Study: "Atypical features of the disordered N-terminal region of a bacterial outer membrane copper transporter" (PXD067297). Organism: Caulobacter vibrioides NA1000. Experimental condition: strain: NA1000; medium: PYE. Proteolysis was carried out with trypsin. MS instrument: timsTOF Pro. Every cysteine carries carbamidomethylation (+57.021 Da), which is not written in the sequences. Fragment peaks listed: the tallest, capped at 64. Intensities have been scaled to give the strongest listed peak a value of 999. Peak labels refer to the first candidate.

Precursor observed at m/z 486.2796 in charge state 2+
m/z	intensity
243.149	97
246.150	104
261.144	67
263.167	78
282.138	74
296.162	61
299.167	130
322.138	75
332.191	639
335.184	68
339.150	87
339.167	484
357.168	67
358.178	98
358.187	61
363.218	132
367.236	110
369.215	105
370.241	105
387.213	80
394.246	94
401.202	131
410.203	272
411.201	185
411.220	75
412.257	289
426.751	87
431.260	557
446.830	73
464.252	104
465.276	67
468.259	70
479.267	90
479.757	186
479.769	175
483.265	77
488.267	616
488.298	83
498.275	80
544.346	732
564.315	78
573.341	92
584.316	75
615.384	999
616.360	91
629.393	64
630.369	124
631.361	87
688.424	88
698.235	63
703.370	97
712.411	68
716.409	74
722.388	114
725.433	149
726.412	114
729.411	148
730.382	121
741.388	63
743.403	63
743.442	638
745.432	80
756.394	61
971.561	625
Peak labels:
332.191: y4
431.260: y5
544.346: y6
615.384: y7
743.442: y8
726.412: y8-NH3
339.167: b3-H2O
410.203: b4-H2O
412.257: VQAL internal
Assignment: EVQALVAGGK
Chance of being right: 0.99
Chemical formula: C42H74N12O14 | Calculated monoisotopic mass: 970.5447 Da | Precursor error: -0.1 ppm | Cleavages seen: 5 of 9 | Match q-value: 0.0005 | Neutral mass: 970.545 Da | Order taken from the database: E1-V2, A7-K10